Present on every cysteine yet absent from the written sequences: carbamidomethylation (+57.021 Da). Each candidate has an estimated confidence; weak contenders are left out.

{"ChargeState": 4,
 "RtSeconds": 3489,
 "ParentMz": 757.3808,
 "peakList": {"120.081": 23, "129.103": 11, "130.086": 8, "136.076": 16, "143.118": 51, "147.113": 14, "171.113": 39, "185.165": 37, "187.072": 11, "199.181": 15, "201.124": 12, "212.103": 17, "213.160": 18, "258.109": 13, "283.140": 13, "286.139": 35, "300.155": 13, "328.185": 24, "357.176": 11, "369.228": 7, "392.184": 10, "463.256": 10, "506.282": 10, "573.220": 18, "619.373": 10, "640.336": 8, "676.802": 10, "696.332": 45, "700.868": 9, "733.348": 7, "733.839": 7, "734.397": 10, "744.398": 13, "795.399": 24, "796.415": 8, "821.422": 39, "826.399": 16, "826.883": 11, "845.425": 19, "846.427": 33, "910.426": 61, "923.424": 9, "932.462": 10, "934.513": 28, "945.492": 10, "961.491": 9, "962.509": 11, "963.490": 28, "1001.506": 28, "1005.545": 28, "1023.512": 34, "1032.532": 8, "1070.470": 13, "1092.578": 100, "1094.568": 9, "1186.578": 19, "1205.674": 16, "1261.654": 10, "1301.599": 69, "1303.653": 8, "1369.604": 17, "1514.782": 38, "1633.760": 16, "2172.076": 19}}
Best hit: no confident match

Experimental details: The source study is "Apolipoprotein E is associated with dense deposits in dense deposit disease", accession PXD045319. The biological material was derived from Homo sapiens. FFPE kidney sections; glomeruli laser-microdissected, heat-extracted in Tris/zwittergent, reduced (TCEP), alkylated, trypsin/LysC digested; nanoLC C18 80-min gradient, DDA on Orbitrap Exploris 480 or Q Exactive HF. Recorded for this sample: material: laser-microdissected glomeruli (FFPE kidney biopsy). Proteins were digested with trypsin.